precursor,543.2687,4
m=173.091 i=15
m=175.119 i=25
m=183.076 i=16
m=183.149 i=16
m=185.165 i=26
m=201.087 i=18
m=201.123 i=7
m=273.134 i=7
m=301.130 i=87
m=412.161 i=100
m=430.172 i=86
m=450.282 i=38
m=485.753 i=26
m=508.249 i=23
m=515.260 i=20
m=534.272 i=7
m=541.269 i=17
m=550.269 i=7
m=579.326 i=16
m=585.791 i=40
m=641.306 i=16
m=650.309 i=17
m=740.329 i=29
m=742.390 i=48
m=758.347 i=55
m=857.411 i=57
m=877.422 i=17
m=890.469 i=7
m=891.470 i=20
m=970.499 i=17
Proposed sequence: AGLHEYSLEAELDYEFRK, 99%
PTMs: none
Molecular formula: C98H144N24O32
Explained intensity: 74%
Ions assigned: y3 450.282, y4 579.326, y5 742.390, y6 857.411, y7 970.499, y7^2+ 485.753, y8^2+ 550.269, y9^2+ 585.791, y10^2+ 650.309, b5 508.249, b7 758.347, y8-18^2+ 541.269, y10-18^2+ 641.306, b7-18 740.329, int EA-28 173.091, int EA-18 183.076, int EA 201.087, int SL 201.123, int HEY-18 412.161, int HEY 430.172

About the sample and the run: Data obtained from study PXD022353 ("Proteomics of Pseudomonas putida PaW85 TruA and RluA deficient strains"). The sample was sourced from Pseudomonas putida KT2440. Sample conditions: strain: PaW85 (KT2440 isogenic); material: whole cells; genotype: rluA deletion; medium: M9 glucose + casamino acids; time: mid-log phase. Proteins were cut into peptides with trypsin. Acquisition instrument: LTQ Orbitrap XL.